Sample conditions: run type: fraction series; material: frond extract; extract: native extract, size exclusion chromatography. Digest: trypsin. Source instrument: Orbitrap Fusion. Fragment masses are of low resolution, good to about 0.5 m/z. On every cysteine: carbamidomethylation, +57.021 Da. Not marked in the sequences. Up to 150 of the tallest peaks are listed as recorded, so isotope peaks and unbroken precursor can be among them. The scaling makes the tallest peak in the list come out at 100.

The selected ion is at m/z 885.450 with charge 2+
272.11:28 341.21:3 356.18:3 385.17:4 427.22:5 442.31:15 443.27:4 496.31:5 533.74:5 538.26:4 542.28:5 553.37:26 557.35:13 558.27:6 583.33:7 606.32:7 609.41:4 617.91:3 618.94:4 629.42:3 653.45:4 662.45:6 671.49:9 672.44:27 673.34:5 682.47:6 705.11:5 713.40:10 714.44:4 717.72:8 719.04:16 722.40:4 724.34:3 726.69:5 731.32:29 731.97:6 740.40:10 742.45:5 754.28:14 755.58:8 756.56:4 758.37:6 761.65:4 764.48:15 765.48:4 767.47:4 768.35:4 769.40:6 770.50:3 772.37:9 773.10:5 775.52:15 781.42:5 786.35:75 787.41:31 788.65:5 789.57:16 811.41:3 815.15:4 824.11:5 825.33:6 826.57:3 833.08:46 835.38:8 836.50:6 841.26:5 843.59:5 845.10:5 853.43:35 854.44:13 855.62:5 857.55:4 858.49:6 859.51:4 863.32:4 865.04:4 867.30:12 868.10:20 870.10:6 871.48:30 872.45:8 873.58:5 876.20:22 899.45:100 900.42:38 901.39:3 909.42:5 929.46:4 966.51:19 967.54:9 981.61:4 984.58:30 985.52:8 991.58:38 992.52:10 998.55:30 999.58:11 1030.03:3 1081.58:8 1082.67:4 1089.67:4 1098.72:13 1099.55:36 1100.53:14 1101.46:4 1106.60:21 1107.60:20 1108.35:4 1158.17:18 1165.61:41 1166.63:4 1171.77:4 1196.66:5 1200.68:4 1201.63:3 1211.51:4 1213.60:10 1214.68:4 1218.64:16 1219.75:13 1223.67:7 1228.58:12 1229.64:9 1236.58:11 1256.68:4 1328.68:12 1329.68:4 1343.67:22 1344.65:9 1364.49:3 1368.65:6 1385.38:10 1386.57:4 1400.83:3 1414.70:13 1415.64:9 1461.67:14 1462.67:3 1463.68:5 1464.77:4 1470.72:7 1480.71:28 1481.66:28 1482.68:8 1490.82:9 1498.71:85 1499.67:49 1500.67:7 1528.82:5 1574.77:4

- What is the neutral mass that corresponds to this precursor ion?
  1768.885 Da, where the mass equals 2 times (m/z − 1.00728).

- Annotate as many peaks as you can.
  899.45: y8
1498.71: b14
786.35: y7
1499.67: b14 iso1
900.42: y8 iso1
1099.55: y10
853.43: b8-H2O
787.41: y7 iso1
871.48: b8
998.55: y9
984.58: b9
1481.66: b14-NH3
1480.71: b14-H2O
272.11: y2
672.44: y6 or y12++
1343.67: y12
966.51: b9-H2O
764.48: y14++
442.31: y4
1100.53: y10 iso1
754.28: b7-H2O
1098.72: b10
557.35: y5
854.44: b8-H2O iso1
1414.70: y13
1228.58: y11
1328.68: b12
999.58: y9 iso1
1213.60: b11
772.37: b7
967.54: b9-H2O iso1
1344.65: y12 iso1
1415.64: y13 iso1
1229.64: y11 iso1
1482.68: b14-NH3 iso1
985.52: b9 iso1
872.45: b8 iso1
1470.72: a14
769.40: y7-NH3
1368.65: b13-NH3
558.27: y5 iso1
542.28: b5
1196.66: b11-NH3
427.22: b4
385.17: y3
1214.68: b11 iso1
443.27: y4 iso1
768.35: y7-H2O
1329.68: b12 iso1
770.50: y7-NH3 iso1
356.18: b3

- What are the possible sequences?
  LEIADETVLNDDGIPR, 99%